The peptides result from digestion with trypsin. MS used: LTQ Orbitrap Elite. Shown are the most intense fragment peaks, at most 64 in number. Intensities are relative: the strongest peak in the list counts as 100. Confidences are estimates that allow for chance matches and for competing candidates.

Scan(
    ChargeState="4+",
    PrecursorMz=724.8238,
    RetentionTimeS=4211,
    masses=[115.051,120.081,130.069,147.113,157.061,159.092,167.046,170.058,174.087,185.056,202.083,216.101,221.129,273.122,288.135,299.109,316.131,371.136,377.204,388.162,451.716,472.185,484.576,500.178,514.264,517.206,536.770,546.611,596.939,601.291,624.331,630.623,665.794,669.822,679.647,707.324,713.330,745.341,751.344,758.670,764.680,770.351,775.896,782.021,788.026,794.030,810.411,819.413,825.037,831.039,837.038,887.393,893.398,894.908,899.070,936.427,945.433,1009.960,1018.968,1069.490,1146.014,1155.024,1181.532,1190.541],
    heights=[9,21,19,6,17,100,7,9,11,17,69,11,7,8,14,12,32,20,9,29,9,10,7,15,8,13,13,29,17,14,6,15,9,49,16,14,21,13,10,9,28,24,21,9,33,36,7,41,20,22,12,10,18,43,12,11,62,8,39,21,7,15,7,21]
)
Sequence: SNWEAGNTFTC[+47.9847]SVLHEGLHNHHTEK
Chance of being right: 90%
Elemental formula: C122H178N38O43S
Theoretical neutral mass: 2895.2631 Da
Mass error: +1.0 ppm
Intensity explained: 78%
Observed mass: 2895.266 Da
Order not shown by the fragments: S1-N2, G17-L18, H19-H21, T23-E24
Annotation: y1 at 147.11, y3 at 377.20, y4 at 514.26, y7^2+ at 451.72, y9^2+ at 536.77, y10^2+ at 601.29, y11^2+ at 669.82, y12^3+ at 484.58, y13^2+ at 775.90, y14^2+ at 819.41, y14^3+ at 546.61, y15^2+ at 894.91, y15^3+ at 596.94, y16^2+ at 945.43, y16^3+ at 630.62, y17^2+ at 1018.97, y17^3+ at 679.65, y18^2+ at 1069.49, y18^3+ at 713.33, y19^3+ at 751.34, y20^2+ at 1155.02, y20^3+ at 770.35, y21^2+ at 1190.54, y21^3+ at 794.03, y22^3+ at 837.04, y23^3+ at 899.07, b2 at 202.08, b3 at 388.16, b4 at 517.21, y2-17^2+ at 130.07, y14-18^2+ at 810.41, y16-18^2+ at 936.43, y17-18^2+ at 1009.96, y20-18^2+ at 1146.01, y21-18^2+ at 1181.53, b2-17 at 185.06, b3-17 at 371.14, b4-17 at 500.18, a2 at 174.09, internal-GNT at 273.12, internal-WE-28 at 288.14, internal-WE at 316.13, immonium F at 120.08, immonium W at 159.09